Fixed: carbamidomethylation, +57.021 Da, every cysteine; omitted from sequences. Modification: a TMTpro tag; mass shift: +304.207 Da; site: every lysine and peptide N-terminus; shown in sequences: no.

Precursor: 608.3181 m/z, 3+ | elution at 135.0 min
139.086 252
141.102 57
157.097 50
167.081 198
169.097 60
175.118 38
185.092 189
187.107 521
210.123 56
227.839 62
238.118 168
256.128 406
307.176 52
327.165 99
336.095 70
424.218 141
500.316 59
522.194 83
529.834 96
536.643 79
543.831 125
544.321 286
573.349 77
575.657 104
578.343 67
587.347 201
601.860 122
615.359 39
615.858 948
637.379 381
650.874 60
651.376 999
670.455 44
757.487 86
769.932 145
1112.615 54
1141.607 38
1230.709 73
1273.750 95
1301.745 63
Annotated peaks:
m/z 651.38: b11++
m/z 615.86: b10++
m/z 187.11: y2
m/z 256.13: y3-H3PO4
m/z 587.35: b9++
m/z 167.08: int. SP-H2O
m/z 185.09: int. SP
m/z 769.93: b14-H3PO4++
m/z 424.22: y5-H3PO4
m/z 543.83: b8++
m/z 575.66: parent-H3PO4+++
m/z 327.17: y4-H3PO4
m/z 1273.75: a11
m/z 757.49: b4-NH3
m/z 522.19: y5
m/z 1230.71: b10
m/z 336.10: y3-H2O
m/z 578.34: b9-H2O++
m/z 1301.75: b11
m/z 169.10: y2-H2O
m/z 500.32: b7++
m/z 157.10: int. SP-CO
m/z 670.46: b3-NH3
First choice: RLLSPAGSSGAPAS(+79.97)PA
Match confidence: 99%
Next best: none
Modified residues: phosphorylation on S14; Calculated mass: 1821.9311 Da; Mass error: +0.8 ppm; Matched intensity: 72%; Cleavages seen: 6 of 15; From protein: Ubiquitin carboxyl-terminal hydrolase 11 (USP11, P51784); Protein positions: 935-950; Neutral mass: 1821.932 Da; Cleavage: one end was not made by the enzyme; Residues whose order the peaks leave open: R1-G7, P12-S14, P15-A16

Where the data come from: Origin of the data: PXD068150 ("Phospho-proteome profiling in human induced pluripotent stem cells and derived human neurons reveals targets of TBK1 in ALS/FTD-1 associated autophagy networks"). The specimen is from Homo sapiens. Recorded for this sample: method: TMTpro 18-plex, Orbitrap HCD MS2. The sample was digested using trypsin. Fragment ions were generated by HCD.